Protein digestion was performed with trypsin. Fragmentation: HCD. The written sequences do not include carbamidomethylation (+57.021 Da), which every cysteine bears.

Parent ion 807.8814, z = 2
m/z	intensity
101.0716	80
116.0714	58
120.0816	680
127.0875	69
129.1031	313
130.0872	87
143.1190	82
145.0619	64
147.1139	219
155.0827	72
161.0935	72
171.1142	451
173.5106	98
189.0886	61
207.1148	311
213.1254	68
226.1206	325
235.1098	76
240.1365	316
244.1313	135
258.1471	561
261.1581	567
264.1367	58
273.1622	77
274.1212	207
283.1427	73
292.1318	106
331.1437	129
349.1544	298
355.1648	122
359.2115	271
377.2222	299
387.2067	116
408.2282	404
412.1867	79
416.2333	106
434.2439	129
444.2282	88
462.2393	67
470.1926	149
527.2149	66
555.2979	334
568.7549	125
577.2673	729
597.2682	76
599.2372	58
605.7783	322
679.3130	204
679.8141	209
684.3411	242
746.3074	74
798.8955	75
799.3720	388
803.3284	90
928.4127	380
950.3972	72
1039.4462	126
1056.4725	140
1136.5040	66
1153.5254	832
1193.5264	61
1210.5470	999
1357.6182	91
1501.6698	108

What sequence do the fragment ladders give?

The neutral mass calculated from the precursor m/z 807.8814 and charge 2+ is 1613.748 Da.

Reading from the C-terminal end, the y series starts at water plus a proton (19.018):
y1 147.1139: +128.0961 = K
y2 261.1581: +114.0442 = N
y3 408.2282: +147.0701 = F
y4 555.2979: +147.0697 = F
y5 684.3411: +129.0432 = E
y6 799.3720: +115.0309 = D
y7 928.4127: +129.0407 = E
y8 1056.4725: +128.0598 = Q
y9 1153.5254: +97.0529 = P
y10 1210.5470: +57.0216 = G
y11 1357.6182: +147.0712 = F
y13 1501.6698: +144.0516 = maybe G + S; order not shown
Delta (MH+ - last y): 113.09 = L/I

b series | from N-terminus | start H+ (1.007):
b2 171.1142: +170.1069 = maybe A + V, or G + L/I; order not shown
b3 258.1471: +87.0329 = S
b5 462.2393: +204.0922 = maybe F + G; order not shown

From b 171.1142, y 1501.6698 and the neutral mass: 57.02 = G

We match the spectrum to IGSFGPQEDEFFNK, calculated mass 1613.736 Da. Caveat: nothing in these steps tells L from I.

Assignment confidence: 99%
Peaks accounted for: {"imm(Q)": 101.0716, "imm(F)": 120.0816, "internal GP-CO": 127.0875, "y1-H2O": 129.1031, "y1-NH3": 130.0872, "a2": 143.1190, "internal GS": 145.0619, "y1": 147.1139, "internal GP": 155.0827, "b2": 171.1142, "internal SF-CO": 207.1148, "internal PQ": 226.1206, "internal SF": 235.1098, "b3-H2O": 240.1365, "y2-NH3": 244.1313, "b3": 258.1471, "y2": 261.1581, "internal GSF-H2O": 274.1212, "internal GPQ": 283.1427, "internal GSF": 292.1318, "internal GSFG": 349.1544, "internal PQE": 355.1648, "b4-H2O": 387.2067, "y3": 408.2282, "internal GPQE": 412.1867, "a5": 434.2439, "b5-H2O": 444.2282, "b5": 462.2393, "internal PQED": 470.1926, "y4": 555.2979, "y9-NH3(2+)": 568.7549, "y9(2+)": 577.2673, "y10-NH3(2+)": 597.2682, "internal PQEDE": 599.2372, "y10(2+)": 605.7783, "y11(2+)": 679.3130, "y11(2+)+i": 679.8141, "y5": 684.3411, "internal PQEDEF": 746.3074, "y6": 799.3720, "y7": 928.4127, "y8-NH3": 1039.4462, "y8": 1056.4725, "y9-NH3": 1136.5040, "y9": 1153.5254, "y10-NH3": 1193.5264, "y10": 1210.5470, "y11": 1357.6182, "y13": 1501.6698}